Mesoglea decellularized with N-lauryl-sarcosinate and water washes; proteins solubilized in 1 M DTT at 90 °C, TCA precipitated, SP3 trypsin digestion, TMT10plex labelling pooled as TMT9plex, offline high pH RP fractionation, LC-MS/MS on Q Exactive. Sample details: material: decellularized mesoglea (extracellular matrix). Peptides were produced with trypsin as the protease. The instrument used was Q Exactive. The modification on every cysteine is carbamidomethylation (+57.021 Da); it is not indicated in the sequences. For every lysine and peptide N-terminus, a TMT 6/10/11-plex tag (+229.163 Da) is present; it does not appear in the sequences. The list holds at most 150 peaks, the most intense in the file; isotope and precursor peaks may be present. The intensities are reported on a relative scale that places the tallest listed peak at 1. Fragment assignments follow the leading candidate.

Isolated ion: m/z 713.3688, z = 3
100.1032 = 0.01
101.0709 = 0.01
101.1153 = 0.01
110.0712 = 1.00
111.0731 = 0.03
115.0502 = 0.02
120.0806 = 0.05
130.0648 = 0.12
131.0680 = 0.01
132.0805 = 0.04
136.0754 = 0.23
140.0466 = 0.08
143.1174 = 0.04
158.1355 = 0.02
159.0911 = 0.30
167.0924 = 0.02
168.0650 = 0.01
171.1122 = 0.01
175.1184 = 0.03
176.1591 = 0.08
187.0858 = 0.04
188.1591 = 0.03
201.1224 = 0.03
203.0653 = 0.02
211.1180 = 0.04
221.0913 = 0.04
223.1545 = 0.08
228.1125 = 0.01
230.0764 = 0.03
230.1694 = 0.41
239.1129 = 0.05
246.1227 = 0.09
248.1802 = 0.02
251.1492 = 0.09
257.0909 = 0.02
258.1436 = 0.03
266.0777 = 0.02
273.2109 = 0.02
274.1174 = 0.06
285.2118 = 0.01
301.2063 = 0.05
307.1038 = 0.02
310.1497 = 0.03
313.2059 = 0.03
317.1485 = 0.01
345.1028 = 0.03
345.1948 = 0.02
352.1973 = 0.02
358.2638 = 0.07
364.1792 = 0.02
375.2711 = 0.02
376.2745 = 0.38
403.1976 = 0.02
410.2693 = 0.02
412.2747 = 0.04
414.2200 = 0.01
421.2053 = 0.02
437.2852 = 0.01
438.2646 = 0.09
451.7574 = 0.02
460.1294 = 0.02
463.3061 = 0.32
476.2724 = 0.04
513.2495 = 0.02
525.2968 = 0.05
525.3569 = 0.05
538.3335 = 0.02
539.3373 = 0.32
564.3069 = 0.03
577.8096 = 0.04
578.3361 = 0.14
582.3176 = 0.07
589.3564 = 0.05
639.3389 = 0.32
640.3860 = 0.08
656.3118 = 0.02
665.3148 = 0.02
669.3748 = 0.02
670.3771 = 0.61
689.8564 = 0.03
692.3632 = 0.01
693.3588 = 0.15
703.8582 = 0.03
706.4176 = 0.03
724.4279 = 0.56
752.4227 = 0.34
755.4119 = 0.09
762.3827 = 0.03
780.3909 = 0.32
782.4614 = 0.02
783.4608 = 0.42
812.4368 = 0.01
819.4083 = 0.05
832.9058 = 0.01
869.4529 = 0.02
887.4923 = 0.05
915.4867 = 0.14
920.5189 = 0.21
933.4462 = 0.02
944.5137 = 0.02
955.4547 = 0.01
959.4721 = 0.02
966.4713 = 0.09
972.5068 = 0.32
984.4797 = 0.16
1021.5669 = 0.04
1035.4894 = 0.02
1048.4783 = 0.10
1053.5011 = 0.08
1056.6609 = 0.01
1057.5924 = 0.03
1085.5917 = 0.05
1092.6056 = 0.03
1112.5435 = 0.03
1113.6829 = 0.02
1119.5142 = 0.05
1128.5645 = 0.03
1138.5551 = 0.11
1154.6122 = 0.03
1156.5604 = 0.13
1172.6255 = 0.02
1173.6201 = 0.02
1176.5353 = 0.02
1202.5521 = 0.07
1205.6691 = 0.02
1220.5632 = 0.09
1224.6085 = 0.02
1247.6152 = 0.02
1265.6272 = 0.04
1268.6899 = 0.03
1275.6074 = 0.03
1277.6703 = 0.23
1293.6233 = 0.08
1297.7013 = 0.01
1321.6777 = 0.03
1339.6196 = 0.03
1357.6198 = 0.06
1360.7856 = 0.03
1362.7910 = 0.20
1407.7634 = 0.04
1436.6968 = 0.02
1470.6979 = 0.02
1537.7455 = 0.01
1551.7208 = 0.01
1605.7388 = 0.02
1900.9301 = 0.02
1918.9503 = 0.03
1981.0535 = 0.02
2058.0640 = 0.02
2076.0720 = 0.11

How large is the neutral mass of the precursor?
That works out to 2137.085 Da: (m/z − 1.00728) × 3.

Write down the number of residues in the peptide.
16 residues long.

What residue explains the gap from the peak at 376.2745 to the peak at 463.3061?
Gap: 87.0316 | Match: serine (S) | Residue mass: 87.0320

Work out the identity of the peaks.
y1 376.2745, y2 463.3061, y3 578.3361, y4 693.3588, y5 780.3909, y6 966.4713, y7 1053.5011, b1 301.2063, b2 438.2646, b3 525.2968, b4 582.3176, b5 639.3389, b6 752.4227, b7 915.4867, b8 972.5068, b9 1085.5917, b10 1172.6255, y1-H2O 358.2638, y2-H2O^2+ 223.1545, y5-H2O 762.3827, y7-H2O 1035.4894, b4-H2O 564.3069, b10-H2O 1154.6122, b10-H2O^2+ 577.8096, a1 273.2109, a2 410.2693, a6 724.4279, a7 887.4923, a8 944.5137, a9 1057.5924, int GG 115.0502, int GI-CO 143.1174, int GI 171.1122, int LS 201.1224, int SD 203.0653, int YG 221.0913, int SW-CO 246.1227, int GLS 258.1436, int SW 274.1174, int YGLS 421.2053, imm(H) 110.0712, imm(Y) 136.0754, imm(W) 159.0911, whole tag 230.1694, imm(H) isotope 111.0731, b10 isotope 1173.6201

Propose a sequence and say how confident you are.
AHSGGIYGLSWSDDSK (0.99)

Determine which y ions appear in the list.
y1, y2, y3, y4, y5, y6 and y7.